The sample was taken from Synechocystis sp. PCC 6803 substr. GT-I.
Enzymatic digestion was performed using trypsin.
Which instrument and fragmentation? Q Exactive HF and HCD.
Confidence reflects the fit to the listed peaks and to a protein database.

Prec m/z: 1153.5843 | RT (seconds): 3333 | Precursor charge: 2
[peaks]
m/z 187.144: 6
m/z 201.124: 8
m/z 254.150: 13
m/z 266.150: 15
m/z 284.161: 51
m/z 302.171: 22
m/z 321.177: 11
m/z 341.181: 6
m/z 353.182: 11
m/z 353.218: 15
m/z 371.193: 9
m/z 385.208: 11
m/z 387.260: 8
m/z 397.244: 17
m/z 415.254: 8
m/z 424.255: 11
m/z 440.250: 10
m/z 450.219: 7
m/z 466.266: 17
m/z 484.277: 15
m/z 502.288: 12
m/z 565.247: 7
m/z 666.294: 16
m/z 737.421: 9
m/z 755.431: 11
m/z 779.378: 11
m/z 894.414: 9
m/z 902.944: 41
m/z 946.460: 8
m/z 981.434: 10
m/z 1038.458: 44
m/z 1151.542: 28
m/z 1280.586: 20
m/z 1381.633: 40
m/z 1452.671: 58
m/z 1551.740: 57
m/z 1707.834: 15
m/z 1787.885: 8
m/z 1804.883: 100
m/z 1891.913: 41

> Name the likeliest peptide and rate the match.
1. VTTISPGVVATELGSDITDESSK 0.99

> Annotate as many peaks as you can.
1804.88 → y18
1452.67 → y14
1551.74 → y15
284.16 → b3-H2O
1038.46 → y10
902.94 → y18++
1891.91 → y19
1381.63 → y13
1151.54 → y11
302.17 → b3
1280.59 → y12
397.24 → b4-H2O
666.29 → y6
484.28 → b5-H2O
353.22 → int PGVV
1707.83 → y17
254.15 → int PGV
502.29 → b5
321.18 → y3
755.43 → b8
424.26 → int PGVVA
779.38 → y7
981.43 → y9
737.42 → b8-H2O
946.46 → y19++
387.26 → a4
415.25 → b4
201.12 → b2
565.25 → y5
450.22 → y4
341.18 → int SPGV

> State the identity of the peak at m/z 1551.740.
The identity of the m/z 1551.740 peak is y15: the last 15 residues (VATELGSDITDESSK), charge 1+.